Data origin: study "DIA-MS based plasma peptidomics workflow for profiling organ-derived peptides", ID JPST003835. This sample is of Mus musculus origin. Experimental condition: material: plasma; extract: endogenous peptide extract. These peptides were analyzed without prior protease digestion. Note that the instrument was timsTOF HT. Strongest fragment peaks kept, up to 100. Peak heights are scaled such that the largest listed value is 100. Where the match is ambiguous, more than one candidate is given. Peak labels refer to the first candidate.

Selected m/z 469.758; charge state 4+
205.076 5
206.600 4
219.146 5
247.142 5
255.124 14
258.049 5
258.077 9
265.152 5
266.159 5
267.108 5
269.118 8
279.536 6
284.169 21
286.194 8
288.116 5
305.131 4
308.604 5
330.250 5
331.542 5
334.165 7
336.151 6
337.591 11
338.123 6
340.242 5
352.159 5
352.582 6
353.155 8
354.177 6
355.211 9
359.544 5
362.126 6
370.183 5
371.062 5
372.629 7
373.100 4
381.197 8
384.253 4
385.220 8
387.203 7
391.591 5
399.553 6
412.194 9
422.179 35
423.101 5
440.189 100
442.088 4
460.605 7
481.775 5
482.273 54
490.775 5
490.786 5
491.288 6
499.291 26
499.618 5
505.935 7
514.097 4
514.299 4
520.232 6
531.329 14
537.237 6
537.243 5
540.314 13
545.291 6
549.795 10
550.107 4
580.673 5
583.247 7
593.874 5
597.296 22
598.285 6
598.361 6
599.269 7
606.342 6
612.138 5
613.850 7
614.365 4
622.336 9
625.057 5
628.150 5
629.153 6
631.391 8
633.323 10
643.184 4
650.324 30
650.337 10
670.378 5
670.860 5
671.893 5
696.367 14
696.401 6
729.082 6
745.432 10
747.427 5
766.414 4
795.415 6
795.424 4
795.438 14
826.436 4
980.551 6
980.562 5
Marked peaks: 284.169 -> y2 +HK, 385.220 -> y3 +T, 482.273 -> y4 +P, 597.296 -> y5 +D, 696.367 -> y6 +V, 795.438 -> y7 +V, 980.551 -> y9 +GK, 490.775 -> y9++, 540.314 -> y10++ +V, 613.850 -> y11++ +F, 670.378 -> y12++ +L, 353.155 -> b3 +HSQ, 440.189 -> b4 +S, 537.243 -> b5 +P, 650.324 -> b6 +L, 266.159 -> y2-H2O, 481.775 -> y9-H2O++, 422.179 -> b4-H2O, 412.194 -> a4, 514.299 -> PLFVG internal
Proposed peptide: HSQSPLFVGKVVDPTHK
Probability correct: 0.99
Mods: none | Elemental formula: C85H134N24O24 | Calculated monoisotopic mass: 1875.0003 Da | Explained intensity: 42% | Backbone bonds with an ion: 12 of 16 | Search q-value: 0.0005 | Source protein: Alpha-1-antitrypsin 1-5 (Serpina1e, Q00898) | Protein positions: 397-413 | Measured neutral mass: 1875.003 Da